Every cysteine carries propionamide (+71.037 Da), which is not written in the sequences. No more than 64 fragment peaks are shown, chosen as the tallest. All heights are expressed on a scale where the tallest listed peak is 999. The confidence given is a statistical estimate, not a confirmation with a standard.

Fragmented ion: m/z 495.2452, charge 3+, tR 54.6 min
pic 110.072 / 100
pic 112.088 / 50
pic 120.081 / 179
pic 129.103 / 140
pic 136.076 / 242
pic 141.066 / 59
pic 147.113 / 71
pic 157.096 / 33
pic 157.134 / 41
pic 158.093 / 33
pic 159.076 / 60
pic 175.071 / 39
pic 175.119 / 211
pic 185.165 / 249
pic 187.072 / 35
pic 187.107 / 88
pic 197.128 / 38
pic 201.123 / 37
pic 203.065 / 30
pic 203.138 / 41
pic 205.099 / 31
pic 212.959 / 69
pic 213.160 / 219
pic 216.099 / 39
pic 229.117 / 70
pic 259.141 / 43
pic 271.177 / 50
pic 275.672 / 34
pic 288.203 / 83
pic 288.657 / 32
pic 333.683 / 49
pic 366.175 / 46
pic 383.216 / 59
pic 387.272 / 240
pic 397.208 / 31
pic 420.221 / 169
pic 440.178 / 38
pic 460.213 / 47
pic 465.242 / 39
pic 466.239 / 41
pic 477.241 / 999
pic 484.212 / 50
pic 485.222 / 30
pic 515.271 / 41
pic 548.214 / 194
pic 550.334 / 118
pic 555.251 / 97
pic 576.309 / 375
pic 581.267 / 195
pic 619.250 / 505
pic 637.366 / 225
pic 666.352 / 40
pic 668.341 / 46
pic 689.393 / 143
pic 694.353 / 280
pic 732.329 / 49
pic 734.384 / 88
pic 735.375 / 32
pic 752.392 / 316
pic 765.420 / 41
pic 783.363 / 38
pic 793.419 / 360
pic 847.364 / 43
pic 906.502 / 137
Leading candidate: RM(ox)EDALDSYVIR
ID confidence: 0.99
Molecular formula: C62H102N18O22S
Monoisotopic mass: 1482.7137 Da
Precursor mass error: +0.1 ppm
Explained intensity: 35%
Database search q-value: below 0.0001
Source protein: Propionyl-CoA carboxylase alpha chain, mitochondrial (PCCA, A0A3Q1LYL5)
Residues: 465-476
Residues whose order the peaks leave open: R1-D4
Matched peaks: [(112.09, "Imm-R-NH3"), (136.08, "Imm-Y"), (158.09, "y1-NH3"), (175.12, "y1"), (271.18, "y2-NH3"), (275.67, "y4^2+"), (288.20, "y2"), (387.27, "y3"), (484.21, "b4-CH4SO"), (548.21, "b4"), (550.33, "y4"), (555.25, "b5-CH4SO"), (619.25, "b5"), (637.37, "y5"), (732.33, "b6"), (734.38, "y6-H2O"), (752.39, "y6"), (783.36, "b7-CH4SO"), (847.36, "b7")]
Probably co-isolated: SQIHDIVLVGGSTR (3+, m/z 494.61): b2 216.10, y4 420.22, b4 466.24, y5 477.24, y6 576.31, b5 581.27, y7 689.39, b6 694.35, b7 793.42, b8 906.50

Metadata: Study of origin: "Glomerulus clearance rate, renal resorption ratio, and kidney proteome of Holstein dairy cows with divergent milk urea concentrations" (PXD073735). This sample is of Bos taurus origin. Experimental condition: strain: German Holstein; material: kidney cortex and medulla; medium: total mixed ration, 15% crude protein. The digest was prepared with trypsin. MS instrument: Q Exactive HF.